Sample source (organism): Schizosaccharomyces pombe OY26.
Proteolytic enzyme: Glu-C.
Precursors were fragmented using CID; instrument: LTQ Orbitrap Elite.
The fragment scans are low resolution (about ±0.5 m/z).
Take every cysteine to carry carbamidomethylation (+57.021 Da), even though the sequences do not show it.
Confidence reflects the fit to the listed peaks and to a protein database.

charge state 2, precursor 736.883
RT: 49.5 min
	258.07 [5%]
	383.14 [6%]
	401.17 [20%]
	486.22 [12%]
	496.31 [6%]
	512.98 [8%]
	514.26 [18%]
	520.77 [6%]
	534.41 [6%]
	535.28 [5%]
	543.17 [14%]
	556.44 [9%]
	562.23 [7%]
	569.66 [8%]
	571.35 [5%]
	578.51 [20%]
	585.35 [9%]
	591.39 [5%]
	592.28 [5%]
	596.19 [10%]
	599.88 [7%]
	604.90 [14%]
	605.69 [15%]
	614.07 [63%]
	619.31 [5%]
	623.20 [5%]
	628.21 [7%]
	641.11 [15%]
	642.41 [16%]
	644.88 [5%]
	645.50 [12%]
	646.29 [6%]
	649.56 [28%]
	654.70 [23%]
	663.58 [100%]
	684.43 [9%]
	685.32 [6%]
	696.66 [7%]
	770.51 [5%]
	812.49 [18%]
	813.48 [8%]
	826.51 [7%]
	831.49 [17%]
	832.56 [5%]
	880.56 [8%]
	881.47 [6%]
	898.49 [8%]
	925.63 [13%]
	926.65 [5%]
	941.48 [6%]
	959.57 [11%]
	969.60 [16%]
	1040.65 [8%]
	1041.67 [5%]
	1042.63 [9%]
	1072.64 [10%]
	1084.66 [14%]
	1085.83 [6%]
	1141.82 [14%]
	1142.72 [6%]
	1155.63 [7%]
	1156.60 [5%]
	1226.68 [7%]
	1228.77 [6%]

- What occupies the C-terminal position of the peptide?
  E, that is, glutamate.

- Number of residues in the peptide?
  Length: 14 residues.

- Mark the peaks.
  y8: 831.49
y9: 959.57
y10: 1072.64
y12^2+: 644.88
b4: 401.17
b5: 514.26
b6: 642.41
b7: 770.51
b8: 898.49
b9: 969.60
b10: 1084.66
b11: 1155.63
b11^2+: 578.51
b12: 1226.68
b12^2+: 614.07
b13^2+: 663.58
y11-H2O^2+: 585.35
b4-H2O: 383.14
b5-H2O: 496.31
b8-H2O: 880.56
a5 or y5-H2O: 486.22
y8 iso1: 832.56
b10 iso1: 1085.83
b11 iso1: 1156.60

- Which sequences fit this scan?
  PSTDLKKQADAAVE (confidence 0.99)

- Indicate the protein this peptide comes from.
  Polyadenylate-binding protein, cytoplasmic and nuclear (pab1, P31209), residues 2 to 15.